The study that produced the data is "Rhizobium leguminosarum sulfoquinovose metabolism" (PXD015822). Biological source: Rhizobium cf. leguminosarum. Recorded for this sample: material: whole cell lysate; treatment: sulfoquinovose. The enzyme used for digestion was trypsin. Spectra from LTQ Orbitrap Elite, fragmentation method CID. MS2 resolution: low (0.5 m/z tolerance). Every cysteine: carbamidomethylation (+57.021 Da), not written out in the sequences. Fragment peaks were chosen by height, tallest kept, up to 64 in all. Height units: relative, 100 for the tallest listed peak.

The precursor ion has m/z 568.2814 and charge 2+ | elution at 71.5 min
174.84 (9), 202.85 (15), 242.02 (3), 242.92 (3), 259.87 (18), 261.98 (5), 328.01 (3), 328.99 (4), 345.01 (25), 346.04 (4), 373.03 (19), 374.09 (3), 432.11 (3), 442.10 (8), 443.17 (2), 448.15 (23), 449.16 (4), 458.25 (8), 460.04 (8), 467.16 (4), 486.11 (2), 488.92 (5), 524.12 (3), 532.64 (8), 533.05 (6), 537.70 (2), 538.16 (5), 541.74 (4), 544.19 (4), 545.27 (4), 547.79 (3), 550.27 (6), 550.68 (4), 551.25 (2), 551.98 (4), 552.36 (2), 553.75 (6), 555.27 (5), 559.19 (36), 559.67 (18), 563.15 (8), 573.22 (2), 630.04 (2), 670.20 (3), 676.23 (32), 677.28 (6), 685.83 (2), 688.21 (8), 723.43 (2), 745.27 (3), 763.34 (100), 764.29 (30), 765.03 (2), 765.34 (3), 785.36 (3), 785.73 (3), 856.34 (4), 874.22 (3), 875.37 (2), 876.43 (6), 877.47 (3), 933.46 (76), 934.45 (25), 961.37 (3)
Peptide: AMGLSLDWSR (high)
Backbone bonds with an ion: 8 of 9; Precursor neutral mass: 1134.548 Da
Peaks accounted for:
y6	763.34
y8	933.46
prec-18^2+	559.19
y5	676.23
y6 isotope	764.29
y8 isotope	934.45
a4	345.01
y3	448.15
b4	373.03
b3	259.87
b2	202.85
y1 or a2	174.84
b5-18	442.10
y8-18^2+	458.25
y4	563.15
b5	460.04
b7	688.21
y7	876.43
y5 isotope	677.28
y2	261.98
b6-18	555.27
y3 isotope	449.16
b8-18	856.34
b9	961.37
b8	874.22
b4 isotope	374.09
y6-18	745.27
b7-18	670.20
y7 isotope	877.47
b3-18	242.02
b8 isotope	875.37
b6	573.22
b5-18 isotope	443.17